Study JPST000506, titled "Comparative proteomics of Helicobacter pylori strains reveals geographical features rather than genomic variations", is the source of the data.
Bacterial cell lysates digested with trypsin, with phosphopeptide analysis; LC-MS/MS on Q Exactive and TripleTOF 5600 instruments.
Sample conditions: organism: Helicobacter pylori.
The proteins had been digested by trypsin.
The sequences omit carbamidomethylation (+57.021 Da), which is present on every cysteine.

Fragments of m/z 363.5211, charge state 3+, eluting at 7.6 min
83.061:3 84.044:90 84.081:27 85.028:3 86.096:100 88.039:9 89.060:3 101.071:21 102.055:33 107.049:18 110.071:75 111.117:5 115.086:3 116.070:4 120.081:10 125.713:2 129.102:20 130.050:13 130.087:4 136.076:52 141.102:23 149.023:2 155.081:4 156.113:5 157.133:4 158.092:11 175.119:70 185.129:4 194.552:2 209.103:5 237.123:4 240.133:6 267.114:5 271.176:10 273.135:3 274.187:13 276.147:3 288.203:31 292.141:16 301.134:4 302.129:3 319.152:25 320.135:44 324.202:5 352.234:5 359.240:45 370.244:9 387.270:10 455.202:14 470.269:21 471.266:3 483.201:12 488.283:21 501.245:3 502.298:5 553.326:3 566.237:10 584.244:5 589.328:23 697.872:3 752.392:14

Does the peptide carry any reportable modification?
No modifications to list.

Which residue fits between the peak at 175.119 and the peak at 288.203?
The gap comes to 113.084. The residue that fits is leucine or isoleucine (L/I), residue mass 113.084.

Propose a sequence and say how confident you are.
{"QAHYTEALR": 0.99}

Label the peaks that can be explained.
84.044: E-H2O immonium | 86.096: L/I immonium | 101.071: a1 | 102.055: E immonium | 110.071: H immonium | 136.076: Y immonium | 157.133: internal-AL-CO | 158.092: y1-NH3 | 175.119: y1 | 185.129: internal-AL | 209.103: internal-AH | 271.176: y2-NH3 | 288.203: y2 | 319.152: b3-H2O | 320.135: b3-NH3 | 359.240: y3 | 470.269: y4-H2O | 483.201: b4-NH3 | 488.283: y4 | 584.244: b5-NH3 | 589.328: y5 | 752.392: y6